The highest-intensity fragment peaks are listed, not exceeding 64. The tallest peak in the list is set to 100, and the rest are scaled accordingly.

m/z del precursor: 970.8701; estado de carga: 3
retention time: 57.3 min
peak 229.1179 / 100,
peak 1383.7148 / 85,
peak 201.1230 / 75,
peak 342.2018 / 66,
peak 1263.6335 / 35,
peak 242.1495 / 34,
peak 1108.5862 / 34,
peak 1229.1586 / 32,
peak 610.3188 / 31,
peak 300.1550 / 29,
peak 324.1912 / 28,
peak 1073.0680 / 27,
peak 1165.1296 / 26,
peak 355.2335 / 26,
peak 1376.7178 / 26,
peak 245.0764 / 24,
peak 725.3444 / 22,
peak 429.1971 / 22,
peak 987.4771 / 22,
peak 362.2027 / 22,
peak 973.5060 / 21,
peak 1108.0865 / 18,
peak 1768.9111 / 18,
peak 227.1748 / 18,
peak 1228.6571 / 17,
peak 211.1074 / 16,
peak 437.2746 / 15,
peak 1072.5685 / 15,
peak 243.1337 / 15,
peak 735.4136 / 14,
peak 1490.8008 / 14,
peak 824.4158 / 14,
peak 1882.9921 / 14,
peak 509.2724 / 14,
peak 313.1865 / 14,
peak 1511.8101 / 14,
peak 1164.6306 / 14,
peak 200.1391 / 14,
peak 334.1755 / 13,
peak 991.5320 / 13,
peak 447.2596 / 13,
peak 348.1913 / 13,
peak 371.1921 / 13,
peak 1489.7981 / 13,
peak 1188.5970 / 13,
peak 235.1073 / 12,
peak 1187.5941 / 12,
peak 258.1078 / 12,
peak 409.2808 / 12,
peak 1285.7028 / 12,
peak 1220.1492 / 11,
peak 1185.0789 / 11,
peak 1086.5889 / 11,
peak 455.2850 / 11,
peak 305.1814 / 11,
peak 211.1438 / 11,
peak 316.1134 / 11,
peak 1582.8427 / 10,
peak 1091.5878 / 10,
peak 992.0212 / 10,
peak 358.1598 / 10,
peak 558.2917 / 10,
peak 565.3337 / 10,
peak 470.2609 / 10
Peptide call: EVLIQLAYVIGEAKPVSIYVDTFGTGK
Confidence: confident
Mods: none
Precursor mass error: +3.2 ppm
Explained intensity: 75%
Observed mass: 2909.588 Da
Fragment matches: 229.12: b2 | 1383.71: y13 | 201.12: a2 | 342.20: b3 | 242.15: internal-IQ | 1108.59: y21++ 13C | 1229.16: y23++ 13C | 610.32: y6 | 300.16: internal-IGE | 324.19: b3-H2O | 1073.07: y20++ 13C | 1165.13: y22++ 13C | 355.23: internal-LIQ | 725.34: y7 | 987.48: y9 | 362.20: y4 | 1108.09: y21++ | 1768.91: y17 | 227.17: internal-LI | 1228.66: y23++ | 211.11: b2-H2O | 437.27: b4-H2O | 1072.57: y20++ | 824.42: y8 | 509.27: y5 | 313.19: internal-QLA | 1511.81: y14 | 1164.63: y22++ | 200.14: internal-AK | 334.18: internal-AYV | 447.26: internal-LAYV | 348.19: internal-LAY | 371.19: internal-IGEA | 1188.60: y11 13C | 235.11: internal-AY | 1187.59: y11 | 258.11: internal-GEA | 1220.15: y23-NH3++ | 455.29: b4 | 305.18: y3 | 1582.84: y15 | 565.33: b5-H2O

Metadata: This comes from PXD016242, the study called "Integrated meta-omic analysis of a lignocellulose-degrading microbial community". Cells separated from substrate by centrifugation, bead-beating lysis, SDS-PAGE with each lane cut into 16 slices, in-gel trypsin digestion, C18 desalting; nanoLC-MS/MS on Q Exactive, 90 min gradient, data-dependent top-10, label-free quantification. Sample conditions: organism: SEM1b microbial consortium (Ruminiclostridium thermocellum, Coprothermobacter proteolyticus, Methanothermobacter thermautotrophicus and others); material: cells from culture; medium: spruce cellulose medium; time: 18 h. The proteins underwent trypsin digestion. Acquisition details: instrument Q Exactive, fragmentation HCD.